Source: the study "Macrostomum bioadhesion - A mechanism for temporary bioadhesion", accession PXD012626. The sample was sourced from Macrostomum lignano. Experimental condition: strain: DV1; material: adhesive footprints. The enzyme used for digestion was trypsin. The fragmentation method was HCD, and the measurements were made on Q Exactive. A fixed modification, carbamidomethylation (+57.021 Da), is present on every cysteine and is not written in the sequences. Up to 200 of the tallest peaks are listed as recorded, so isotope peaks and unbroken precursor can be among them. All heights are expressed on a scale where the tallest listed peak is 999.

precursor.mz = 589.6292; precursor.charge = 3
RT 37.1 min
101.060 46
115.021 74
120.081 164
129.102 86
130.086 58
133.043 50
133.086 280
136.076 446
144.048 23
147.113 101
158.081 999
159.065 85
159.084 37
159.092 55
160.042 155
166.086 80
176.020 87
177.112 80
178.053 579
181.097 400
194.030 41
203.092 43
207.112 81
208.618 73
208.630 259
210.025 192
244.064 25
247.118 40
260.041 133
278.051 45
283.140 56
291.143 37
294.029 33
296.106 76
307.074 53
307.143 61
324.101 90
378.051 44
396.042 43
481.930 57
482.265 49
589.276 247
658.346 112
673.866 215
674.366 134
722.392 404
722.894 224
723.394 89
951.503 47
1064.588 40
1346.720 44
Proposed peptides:
1. YCPPGQILFRDICK (confidence 90%)
Formula: C79H123N21O21S2
Calculated monoisotopic mass: 1765.8644 Da
Mass error: +0.8 ppm
Matched intensity: 36%
Bond coverage: 6 of 13
Explained peaks: 120.081 (immonium F), 129.102 (y1-H2O), 130.086 (y1-NH3), 133.043 (immonium C(cam)), 136.076 (immonium Y), 147.113 (y1), 283.140 (internal PGQ), 296.106 (a2), 307.143 (y2), 324.101 (b2), 481.930 (y12^3), 482.265 (y12^3 M+1), 673.866 (y11^2), 674.366 (y11^2 M+1), 722.392 (y12^2), 722.894 (y12^2 M+1), 723.394 (y12^2 M+2), 951.503 (y7), 1064.588 (y8), 1346.720 (y11)